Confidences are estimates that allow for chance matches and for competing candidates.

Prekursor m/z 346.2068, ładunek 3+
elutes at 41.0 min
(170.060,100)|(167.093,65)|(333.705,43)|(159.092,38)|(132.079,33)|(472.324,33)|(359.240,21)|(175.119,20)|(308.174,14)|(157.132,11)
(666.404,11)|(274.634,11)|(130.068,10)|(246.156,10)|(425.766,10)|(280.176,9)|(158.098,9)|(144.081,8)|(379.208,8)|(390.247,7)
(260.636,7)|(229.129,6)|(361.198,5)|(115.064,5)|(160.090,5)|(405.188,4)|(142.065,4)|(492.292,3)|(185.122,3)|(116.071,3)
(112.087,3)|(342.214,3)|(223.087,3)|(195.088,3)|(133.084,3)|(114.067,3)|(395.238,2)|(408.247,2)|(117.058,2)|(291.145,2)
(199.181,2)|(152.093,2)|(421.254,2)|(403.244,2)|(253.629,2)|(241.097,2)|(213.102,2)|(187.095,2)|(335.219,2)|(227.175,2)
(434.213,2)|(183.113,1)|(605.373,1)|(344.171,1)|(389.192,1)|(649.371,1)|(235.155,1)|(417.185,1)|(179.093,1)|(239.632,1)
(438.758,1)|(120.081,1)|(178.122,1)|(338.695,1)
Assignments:
112.087	immonium R-NH3
159.092	immonium W
175.119	y1
229.129	y2-NH3
246.156	y2
333.705	y5²⁺
342.214	y3-NH3
359.240	y3
379.208	int. ALH(cam)
390.247	y6²⁺
421.254	int. LH(cam)I
425.766	y7²⁺
472.324	y4
492.292	int. ALH(cam)I
649.371	y5-NH3
666.404	y5
What it could be:
#1 WALH(cam)ILAR	0.90
Mods: carbamidomethylation on H4
Monoisotopic mass: 1035.5978 Da
Mass error: +0.8 ppm
Intensity explained: 38%
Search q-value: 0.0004
Protein match: Importin-7 (IPO7, O95373)
Residues: 263-270
Protein's organism: Homo sapiens
Observed mass: 1035.599 Da

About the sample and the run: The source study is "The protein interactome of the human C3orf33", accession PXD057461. The sample was taken from Homo sapiens. The study maps the protein interaction partners of the poorly characterised human protein C3orf33. U2OS cells stably expressing C3orf33 with an N-terminal or C-terminal 3xFlag tag were used for anti-Flag affinity purification followed by mass spectrometry. The sample: strain: U2OS; material: cells; genotype: stable expression of 3xFlag-tagged C3orf33; treatment: anti-Flag affinity purification; medium: DMEM high glucose with 10% FBS; extract: anti-Flag bead eluate (3xFlag peptide competition). The peptides result from digestion with trypsin. Mass spectrometer: Q Exactive.